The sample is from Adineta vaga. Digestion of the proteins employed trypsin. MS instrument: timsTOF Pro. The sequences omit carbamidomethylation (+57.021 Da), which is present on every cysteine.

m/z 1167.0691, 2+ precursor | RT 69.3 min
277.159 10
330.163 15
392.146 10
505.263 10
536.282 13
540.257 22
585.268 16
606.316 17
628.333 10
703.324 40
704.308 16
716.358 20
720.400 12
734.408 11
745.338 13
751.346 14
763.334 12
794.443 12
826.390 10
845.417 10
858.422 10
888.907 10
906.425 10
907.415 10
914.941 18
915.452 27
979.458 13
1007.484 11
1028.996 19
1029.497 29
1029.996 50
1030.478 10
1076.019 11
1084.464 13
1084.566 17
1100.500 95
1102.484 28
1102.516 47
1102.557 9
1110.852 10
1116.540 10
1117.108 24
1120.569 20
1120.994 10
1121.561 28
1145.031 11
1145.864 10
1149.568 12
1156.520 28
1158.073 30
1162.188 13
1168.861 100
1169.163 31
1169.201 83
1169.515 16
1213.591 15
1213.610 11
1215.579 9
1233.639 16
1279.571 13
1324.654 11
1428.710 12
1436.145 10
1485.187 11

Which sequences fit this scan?
YIVETQGDTLLPHYYAMYR - 99%

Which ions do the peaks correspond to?
y4 540.257, y5 703.324, y8 1100.500, y9 1213.591, y15++ 914.941, y16++ 979.458, y17++ 1028.996, b2 277.159, b4 505.263, b5 606.316, b8 906.425, b9 1007.484, b10 1120.569, b11 1233.639, b6-H2O 716.358, b10-H2O 1102.557, precursor-H2O++ 1158.073, y17++ isotope 1029.497, y17++ 2nd isotope 1029.996